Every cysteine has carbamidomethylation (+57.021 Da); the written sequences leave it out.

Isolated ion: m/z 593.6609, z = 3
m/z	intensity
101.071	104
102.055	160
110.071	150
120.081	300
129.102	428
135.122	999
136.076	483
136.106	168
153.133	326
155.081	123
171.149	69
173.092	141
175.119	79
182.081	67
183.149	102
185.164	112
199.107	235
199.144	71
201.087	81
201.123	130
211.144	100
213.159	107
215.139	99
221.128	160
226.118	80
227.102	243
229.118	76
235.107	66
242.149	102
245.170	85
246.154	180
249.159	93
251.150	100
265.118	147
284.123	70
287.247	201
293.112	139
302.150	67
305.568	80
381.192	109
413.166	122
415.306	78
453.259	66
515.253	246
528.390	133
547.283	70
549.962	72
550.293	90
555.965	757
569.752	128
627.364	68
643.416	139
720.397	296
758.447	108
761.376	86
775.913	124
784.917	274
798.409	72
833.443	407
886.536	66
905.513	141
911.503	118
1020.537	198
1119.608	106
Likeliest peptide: IPEGEK(+6)VDFDDIQK(+6)K(+6), probability 99%
Modified residues: a heavy SILAC label on K6, a heavy SILAC label on K14 and a heavy SILAC label on K15
Chemical formula: C60[13C]18H125N19O27
Share of listed intensity explained: 53%
Cleavages seen: 13 of 14
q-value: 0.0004
Organism: Mus musculus
Residues whose order the peaks leave open: G4-E5
Ions assigned: imm(Q) at 101.071, imm(E) at 102.055, imm(F) at 120.081, y1-H2O at 135.122, y1-NH3 at 136.106, y1 at 153.133, a2 at 183.149, b2 at 211.144, int(PEG) at 284.123, y2 at 287.247, int(PEGE) at 413.166, y3 at 415.306, y7++ at 453.259, y4 at 528.390, int(PEGEK(+6)) at 547.283, y14+++ at 555.965, y10++ at 627.364, y5 at 643.416, y12++ at 720.397, y6 at 758.447, y13-H2O++ at 775.913, y13++ at 784.917, y14++ at 833.443, y7 at 905.513, y8 at 1020.537, y9 at 1119.608

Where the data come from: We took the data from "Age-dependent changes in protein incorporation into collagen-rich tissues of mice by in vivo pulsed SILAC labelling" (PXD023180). The sample was prepared from Mus musculus. Sample conditions: treatment: pulsed SILAC heavy lysine diet. Digestion: trypsin. Fragmentation by HCD.